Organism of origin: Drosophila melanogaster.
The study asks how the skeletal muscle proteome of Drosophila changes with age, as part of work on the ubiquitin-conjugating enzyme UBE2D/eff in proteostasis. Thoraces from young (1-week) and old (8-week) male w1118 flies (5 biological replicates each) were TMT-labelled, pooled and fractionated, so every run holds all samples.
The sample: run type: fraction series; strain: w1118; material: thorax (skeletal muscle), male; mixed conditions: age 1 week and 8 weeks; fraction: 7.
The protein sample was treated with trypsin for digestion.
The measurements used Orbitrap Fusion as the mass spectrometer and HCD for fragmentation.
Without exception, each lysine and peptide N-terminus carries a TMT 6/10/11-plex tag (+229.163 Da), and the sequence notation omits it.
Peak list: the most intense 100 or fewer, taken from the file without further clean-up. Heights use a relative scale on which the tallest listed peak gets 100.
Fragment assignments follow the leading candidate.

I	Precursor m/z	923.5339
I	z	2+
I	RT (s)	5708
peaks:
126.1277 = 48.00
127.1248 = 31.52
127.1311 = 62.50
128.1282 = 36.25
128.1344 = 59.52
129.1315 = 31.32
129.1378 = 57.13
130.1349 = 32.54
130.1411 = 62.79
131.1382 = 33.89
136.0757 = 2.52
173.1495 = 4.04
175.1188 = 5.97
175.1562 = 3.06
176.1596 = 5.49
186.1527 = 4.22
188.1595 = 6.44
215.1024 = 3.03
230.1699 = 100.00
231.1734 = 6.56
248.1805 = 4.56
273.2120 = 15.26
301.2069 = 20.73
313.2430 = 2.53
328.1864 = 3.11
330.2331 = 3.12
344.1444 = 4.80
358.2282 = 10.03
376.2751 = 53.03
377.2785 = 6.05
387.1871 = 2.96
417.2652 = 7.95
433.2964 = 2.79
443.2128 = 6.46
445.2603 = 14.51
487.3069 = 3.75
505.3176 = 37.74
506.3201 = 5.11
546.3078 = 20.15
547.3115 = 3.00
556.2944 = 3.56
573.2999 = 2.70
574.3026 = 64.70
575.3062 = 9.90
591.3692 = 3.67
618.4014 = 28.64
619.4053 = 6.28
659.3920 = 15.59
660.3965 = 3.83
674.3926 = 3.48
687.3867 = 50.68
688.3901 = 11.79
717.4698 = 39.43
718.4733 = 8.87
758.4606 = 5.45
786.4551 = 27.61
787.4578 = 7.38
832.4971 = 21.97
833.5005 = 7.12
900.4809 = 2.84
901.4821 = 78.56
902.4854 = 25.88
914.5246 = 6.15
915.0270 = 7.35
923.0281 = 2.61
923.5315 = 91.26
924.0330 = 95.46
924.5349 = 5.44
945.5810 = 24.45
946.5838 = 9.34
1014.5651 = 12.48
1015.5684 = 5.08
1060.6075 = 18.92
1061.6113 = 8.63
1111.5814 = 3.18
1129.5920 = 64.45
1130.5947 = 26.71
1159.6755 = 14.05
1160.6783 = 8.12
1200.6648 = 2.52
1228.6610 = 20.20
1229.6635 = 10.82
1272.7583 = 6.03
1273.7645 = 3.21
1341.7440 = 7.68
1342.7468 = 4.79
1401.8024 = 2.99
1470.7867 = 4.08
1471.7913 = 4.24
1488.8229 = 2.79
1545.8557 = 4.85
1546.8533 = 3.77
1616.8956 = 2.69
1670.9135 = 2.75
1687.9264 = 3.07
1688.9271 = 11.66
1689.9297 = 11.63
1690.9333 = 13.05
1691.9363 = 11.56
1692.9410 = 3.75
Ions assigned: 376.2751 -> y1; 505.3176 -> y2; 618.4014 -> y3; 717.4698 -> y4; 832.4971 -> y5; 945.5810 -> y6; 1060.6075 -> y7; 1159.6755 -> y8; 1272.7583 -> y9; 1401.8024 -> y10; 1488.8229 -> y11; 1545.8557 -> y12; 301.2069 -> b1; 358.2282 -> b2; 445.2603 -> b3; 574.3026 -> b4; 687.3867 -> b5; 786.4551 -> b6; 901.4821 -> b7; 1014.5651 -> b8; 1129.5920 -> b9; 1228.6610 -> b10; 1341.7440 -> b11; 1470.7867 -> b12; 487.3069 -> y2-H2O; 556.2944 -> b4-H2O; 1111.5814 -> b9-H2O; 273.2120 -> a1; 330.2331 -> a2; 417.2652 -> a3; 546.3078 -> a4; 659.3920 -> a5; 758.4606 -> a6; 1200.6648 -> a10; 914.5246 -> prec-H2O²⁺; 923.5315 -> prec²⁺; 215.1024 -> int(VD); 328.1864 -> int(IVD); 344.1444 -> int(DID); 387.1871 -> int(GSEI); 443.2128 -> int(VDID); 230.1699 -> whole tag; 126.1277 -> reporter; 127.1248 -> reporter; 127.1311 -> reporter; 128.1282 -> reporter; 128.1344 -> reporter; 129.1315 -> reporter; 129.1378 -> reporter; 130.1349 -> reporter; 130.1411 -> reporter; 131.1382 -> reporter; 231.1734 -> whole tag iso1; 377.2785 -> y1 iso1; 506.3201 -> y2 iso1; 547.3115 -> a4 iso1; 575.3062 -> b4 iso1; 619.4053 -> y3 iso1; 660.3965 -> a5 iso1; 688.3901 -> b5 iso1; 718.4733 -> y4 iso1; 787.4578 -> b6 iso1; 833.5005 -> y5 iso1; 902.4854 -> b7 iso1; 915.0270 -> prec-H2O²⁺ iso1; 924.0330 -> prec²⁺ iso1; 924.5349 -> prec²⁺ iso2; 946.5838 -> y6 iso1; 1015.5684 -> b8 iso1; 1061.6113 -> y7 iso1; 1130.5947 -> b9 iso1; 1160.6783 -> y8 iso1; 1229.6635 -> b10 iso1; 1273.7645 -> y9 iso1; 1342.7468 -> b11 iso1; 1471.7913 -> b12 iso1; 1546.8533 -> y12 iso1
Peptide: AGSEIVDIDVIEK (confident)
Formula: C76[13C]8H142N16[15N]2O27
Calculated mass: 1845.0501 Da
Bond coverage: 12 of 12
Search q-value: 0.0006
From protein: Filamin-A (cher, Q9VEN1)
Position in protein: 1264-1276
Species: Drosophila melanogaster
Observed mass: 1845.053 Da
Order not shown by the fragments: none